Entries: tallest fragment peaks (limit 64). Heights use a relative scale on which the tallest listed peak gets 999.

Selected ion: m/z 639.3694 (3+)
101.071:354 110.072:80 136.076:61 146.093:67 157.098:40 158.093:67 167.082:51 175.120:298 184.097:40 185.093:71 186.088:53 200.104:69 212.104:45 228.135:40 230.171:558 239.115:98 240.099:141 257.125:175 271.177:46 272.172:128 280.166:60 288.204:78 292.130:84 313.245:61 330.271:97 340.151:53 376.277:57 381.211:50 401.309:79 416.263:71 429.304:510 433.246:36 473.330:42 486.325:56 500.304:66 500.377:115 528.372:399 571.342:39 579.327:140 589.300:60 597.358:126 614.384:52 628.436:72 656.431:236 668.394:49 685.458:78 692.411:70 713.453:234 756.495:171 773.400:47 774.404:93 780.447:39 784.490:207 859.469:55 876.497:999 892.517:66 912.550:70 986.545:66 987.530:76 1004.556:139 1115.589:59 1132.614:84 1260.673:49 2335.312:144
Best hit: K[TMT6plex]AVQGAQQPSLYQIR, probability 0.99
Modifications: a TMT 6/10/11-plex tag on K1 | Molecular formula: C82[13C]4H143N24[15N]O24 | Calculated monoisotopic mass: 1915.0842 Da | Precursor mass error: +1.1 ppm | Intensity explained: 78% | Species: Homo sapiens | Neutral mass: 1915.086 Da | Order not fixed by the main ion series: K1-A2, P9-S10
Identified fragments:
175.120 → y1
288.204 → y2
416.263 → y3
579.327 → y4
692.411 → y5
876.497 → y7
1004.556 → y8
1132.614 → y9
1260.673 → y11
429.304 → b2
528.372 → b3
656.431 → b4
713.453 → b5
784.490 → b6
912.550 → b7
158.093 → y1-NH3
271.177 → y2-NH3
859.469 → y7-NH3
986.545 → y8-H2O
987.530 → y8-NH3
1115.589 → y9-NH3
330.271 → a1
401.309 → a2
500.377 → a3
628.436 → a4
685.458 → a5
756.495 → a6
157.098 → int PS-CO
167.082 → int PS-H2O
185.093 → int PS
186.088 → int QG
200.104 → int AQ
228.135 → int VQ
257.125 → int QQ
292.130 → int YQ
589.300 → int PSLYQ
101.071 → immonium Q
136.076 → immonium Y
230.171 → tag ion

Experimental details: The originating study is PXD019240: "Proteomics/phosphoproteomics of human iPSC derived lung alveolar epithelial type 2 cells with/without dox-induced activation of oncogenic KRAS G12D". Species of origin: Homo sapiens. Conditions of this sample: strain: iPSC line with NKX2-1 GFP and SFTPC tdTomato reporters; material: iPSC-derived alveolar epithelial type 2 cells; genotype: doxycycline-inducible KRAS G12D in AAVS1; extract: whole proteome; tmt mix: doxycycline vs vehicle. enzyme=trypsin. Acquisition instrument: Q Exactive HF-X. The software merged each recognised isotope cluster into one peak at charge 1.